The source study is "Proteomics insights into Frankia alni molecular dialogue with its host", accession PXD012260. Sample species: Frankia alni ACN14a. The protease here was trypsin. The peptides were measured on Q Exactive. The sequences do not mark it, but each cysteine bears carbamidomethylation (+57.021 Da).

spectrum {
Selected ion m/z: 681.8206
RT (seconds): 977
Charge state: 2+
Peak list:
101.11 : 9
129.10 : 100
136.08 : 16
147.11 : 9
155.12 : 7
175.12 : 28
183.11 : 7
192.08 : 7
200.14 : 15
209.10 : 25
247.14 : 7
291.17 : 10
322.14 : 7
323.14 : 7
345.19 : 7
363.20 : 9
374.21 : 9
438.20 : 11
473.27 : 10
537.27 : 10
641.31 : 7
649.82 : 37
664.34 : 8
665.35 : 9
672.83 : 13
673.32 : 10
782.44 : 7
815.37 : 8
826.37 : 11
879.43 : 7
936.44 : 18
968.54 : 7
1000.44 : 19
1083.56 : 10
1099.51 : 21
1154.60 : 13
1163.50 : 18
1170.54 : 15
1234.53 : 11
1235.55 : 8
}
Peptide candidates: {"KAYGGAYDVM[+15.9949]GSK": 0.99}
PTMs: oxidation on M10; Molecular formula: C59H91N15O20S; Mass error: -1.4 ppm; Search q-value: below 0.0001; From protein: Propionyl-CoA carboxylase beta chain (PCCase) (Propanoyl-CoA:carbon dioxide ligase) (pcc, Q0RRE6); Location: 369-381; Measured neutral mass: 1361.627 Da
Peak annotations:
101.11  a1
129.10  y1-H2O
136.08  Y immonium
147.11  y1
183.11  b2-NH3
200.14  b2
291.17  y3
345.19  b3-H2O
363.20  b3
374.21  y4-CH4SO
438.20  y4
473.27  y5-CH4SO
537.27  y5
649.82  prec-CH4SO++
673.32  prec-NH3++
815.37  y7
826.37  b8
879.43  y9-CH4SO
936.44  y10-CH4SO
1000.44  y10
1099.51  y11-CH4SO
1163.50  y11
1170.54  y12-CH4SO
1234.53  y12